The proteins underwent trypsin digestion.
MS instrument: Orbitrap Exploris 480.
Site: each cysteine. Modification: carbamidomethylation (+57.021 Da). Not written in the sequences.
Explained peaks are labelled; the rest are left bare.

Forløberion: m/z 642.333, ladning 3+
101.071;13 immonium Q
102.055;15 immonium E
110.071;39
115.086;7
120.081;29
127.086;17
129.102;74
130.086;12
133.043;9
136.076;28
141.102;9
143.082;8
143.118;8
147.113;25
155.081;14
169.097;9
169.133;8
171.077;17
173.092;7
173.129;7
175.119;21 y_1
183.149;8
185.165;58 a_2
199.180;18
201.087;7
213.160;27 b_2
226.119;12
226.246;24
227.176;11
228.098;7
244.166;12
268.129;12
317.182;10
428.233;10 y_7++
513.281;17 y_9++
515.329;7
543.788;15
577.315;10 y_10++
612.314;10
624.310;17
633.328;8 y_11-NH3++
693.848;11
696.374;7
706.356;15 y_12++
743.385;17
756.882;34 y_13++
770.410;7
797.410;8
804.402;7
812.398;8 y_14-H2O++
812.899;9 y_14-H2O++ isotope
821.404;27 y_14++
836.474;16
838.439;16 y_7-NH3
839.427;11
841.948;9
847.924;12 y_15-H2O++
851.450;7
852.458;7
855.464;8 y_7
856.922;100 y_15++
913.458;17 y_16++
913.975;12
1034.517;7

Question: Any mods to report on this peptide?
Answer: No, there is none to report.

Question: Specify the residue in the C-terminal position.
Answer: R, arginine.

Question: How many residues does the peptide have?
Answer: It has 17 residues.

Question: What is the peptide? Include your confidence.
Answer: VLAETEEQAVPGSRPWR
Estimated confidence: 99%

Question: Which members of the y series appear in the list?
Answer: y1, y7, y9, y10, y12, y13, y14, y15 and y16.

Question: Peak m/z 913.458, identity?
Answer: m/z 913.458 corresponds to y_16++, i.e. the last 16 residues (LAETEEQAVPGSRPWR), charge 2+.

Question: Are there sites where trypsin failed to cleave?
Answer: Missed cleavages: none.

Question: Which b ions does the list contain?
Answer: b2.